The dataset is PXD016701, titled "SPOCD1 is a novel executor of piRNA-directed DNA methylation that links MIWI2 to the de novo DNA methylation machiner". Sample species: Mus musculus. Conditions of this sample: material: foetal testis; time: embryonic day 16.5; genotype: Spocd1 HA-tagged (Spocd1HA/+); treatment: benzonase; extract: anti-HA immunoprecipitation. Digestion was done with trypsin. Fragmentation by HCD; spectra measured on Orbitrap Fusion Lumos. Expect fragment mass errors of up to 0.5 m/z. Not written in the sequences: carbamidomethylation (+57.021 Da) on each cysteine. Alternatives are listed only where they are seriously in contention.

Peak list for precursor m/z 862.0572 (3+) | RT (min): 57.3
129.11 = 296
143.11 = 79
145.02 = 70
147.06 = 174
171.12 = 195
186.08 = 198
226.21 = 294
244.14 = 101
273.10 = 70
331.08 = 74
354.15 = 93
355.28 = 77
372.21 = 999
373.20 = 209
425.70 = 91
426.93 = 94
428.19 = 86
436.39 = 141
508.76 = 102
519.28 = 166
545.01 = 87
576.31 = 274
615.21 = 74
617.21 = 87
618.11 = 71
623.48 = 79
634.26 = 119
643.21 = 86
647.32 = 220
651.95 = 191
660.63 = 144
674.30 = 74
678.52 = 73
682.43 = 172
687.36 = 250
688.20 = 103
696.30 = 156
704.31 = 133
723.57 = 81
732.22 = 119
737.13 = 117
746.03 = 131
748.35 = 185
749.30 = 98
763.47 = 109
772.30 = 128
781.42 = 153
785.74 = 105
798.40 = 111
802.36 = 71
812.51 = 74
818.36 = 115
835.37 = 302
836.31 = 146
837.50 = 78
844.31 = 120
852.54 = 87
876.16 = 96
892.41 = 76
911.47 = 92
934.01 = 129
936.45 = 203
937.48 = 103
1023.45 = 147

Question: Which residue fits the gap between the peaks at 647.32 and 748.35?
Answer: For a gap of 101.03, the match is threonine (T), with residue mass 101.05.

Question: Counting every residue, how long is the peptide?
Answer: A total of 26 residues.

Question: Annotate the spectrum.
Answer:
| m/z | ion |
|---|---|
| 129.11 | y1-H2O |
| 147.06 | y1 |
| 186.08 | b2 |
| 273.10 | b3 |
| 354.15 | y3-H2O |
| 372.21 | y3 |
| 373.20 | y3+i |
| 519.28 | y4 |
| 576.31 | y5 |
| 617.21 | b6 |
| 647.32 | y6 |
| 696.30 | b14^2 |
| 704.31 | b7 |
| 746.03 | b15^2 |
| 748.35 | y7 |
| 749.30 | y7+i |
| 772.30 | b16-H2O^2 |
| 781.42 | b16^2 |
| 818.36 | b8 |
| 835.37 | y8 |
| 836.31 | y8+i |
| 936.45 | y9 |
| 937.48 | y9+i |
| 1023.45 | y10 |

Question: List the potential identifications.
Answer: GKSPSCSNQDSGDAVASTSTAGFPQK (confidence 99%)

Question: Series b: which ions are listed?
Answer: b2, b3, b6, b7, b8, b14, b15 and b16.